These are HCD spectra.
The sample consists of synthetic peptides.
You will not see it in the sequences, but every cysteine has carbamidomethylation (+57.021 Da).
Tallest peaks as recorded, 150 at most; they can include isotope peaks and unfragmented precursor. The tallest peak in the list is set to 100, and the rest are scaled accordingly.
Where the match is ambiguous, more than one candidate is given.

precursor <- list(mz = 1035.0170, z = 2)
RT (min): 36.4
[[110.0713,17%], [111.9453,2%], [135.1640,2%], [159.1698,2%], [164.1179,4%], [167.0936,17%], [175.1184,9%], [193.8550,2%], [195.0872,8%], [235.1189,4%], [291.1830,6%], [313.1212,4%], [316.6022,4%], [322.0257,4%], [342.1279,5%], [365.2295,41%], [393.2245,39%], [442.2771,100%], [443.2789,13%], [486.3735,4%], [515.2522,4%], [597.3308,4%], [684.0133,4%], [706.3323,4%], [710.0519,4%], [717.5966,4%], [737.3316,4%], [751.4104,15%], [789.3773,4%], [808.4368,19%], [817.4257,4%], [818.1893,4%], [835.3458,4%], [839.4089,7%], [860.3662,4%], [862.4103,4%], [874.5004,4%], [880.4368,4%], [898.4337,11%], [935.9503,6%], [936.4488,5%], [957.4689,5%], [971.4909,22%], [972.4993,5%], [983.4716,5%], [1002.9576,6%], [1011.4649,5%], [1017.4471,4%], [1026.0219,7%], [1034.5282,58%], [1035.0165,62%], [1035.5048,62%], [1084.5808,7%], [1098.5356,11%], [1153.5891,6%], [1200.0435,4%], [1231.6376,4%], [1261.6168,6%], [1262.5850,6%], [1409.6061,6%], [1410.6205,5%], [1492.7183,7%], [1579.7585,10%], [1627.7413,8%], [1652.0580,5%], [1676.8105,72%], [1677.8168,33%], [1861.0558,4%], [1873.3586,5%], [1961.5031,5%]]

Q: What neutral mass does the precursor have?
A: That works out to 2068.019 Da: (m/z − 1.00728) × 2.

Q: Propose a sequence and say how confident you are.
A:
  VVGHPSCTFLYGPPDPAVR	high, 99%

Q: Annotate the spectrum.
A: 110.07 imm H; 167.09 internal GH-CO; 175.12 y1; 195.09 internal GH; 235.12 internal HP; 365.23 a4; 393.22 b4; 442.28 y4; 443.28 y4 iso1; 737.33 b7; 751.41 y7; 808.44 y8; 898.43 b17²⁺; 935.95 y17²⁺; 936.45 y17²⁺ iso1; 971.49 y9; 972.50 y9 iso1; 1026.02 prec-H2O²⁺; 1035.02 prec²⁺; 1084.58 y10; 1098.54 b10; 1231.64 y11; 1261.62 b11; 1492.72 y13; 1579.76 y14; 1627.74 b15; 1676.81 y15; 1677.82 y15 iso1

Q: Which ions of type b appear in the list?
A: b4, b7, b10, b11, b15 and b17.

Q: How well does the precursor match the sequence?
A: The calculated m/z is 1035.0173, so the error is -0.3 ppm.